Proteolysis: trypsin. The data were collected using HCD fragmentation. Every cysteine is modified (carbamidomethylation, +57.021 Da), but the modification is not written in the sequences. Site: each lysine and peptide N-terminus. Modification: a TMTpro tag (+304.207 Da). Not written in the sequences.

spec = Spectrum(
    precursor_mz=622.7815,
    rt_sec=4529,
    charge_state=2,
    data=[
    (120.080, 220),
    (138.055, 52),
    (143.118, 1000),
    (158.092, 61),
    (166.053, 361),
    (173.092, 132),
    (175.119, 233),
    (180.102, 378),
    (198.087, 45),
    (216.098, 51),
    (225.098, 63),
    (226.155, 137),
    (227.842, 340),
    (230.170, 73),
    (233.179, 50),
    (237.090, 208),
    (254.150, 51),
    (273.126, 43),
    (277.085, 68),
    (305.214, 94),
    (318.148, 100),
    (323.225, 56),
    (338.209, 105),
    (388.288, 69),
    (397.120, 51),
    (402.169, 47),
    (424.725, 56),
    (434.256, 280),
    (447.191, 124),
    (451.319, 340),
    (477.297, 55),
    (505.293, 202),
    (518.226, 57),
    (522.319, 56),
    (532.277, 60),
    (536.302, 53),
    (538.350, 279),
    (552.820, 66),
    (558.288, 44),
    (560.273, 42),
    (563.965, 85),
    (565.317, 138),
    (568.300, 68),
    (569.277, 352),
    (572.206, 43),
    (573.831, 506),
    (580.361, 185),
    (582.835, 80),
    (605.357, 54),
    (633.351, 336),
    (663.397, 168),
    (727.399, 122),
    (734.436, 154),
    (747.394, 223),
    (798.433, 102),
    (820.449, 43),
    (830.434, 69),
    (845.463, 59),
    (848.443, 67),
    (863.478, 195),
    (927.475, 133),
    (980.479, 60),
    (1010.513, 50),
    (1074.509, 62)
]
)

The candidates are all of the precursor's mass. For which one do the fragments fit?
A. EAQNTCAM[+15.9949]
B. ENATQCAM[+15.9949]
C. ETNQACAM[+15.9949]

Final answer: A, EAQNTCAM[+15.9949]. Matched ions (b and y): 8 for A, 5 for B and 5 for C.

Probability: 99%
Ion assignments: 166.053 (y1) | 237.090 (y2) | 397.120 (y3) | 434.256 (b1) | 505.293 (b2) | 633.351 (b3) | 747.394 (b4) | 848.443 (b5) | 173.092 (y2-CH4SO) | 830.434 (b5-H2O) | 477.297 (a2) | 605.357 (a3) | 820.449 (a5) | 305.214 (whole tag)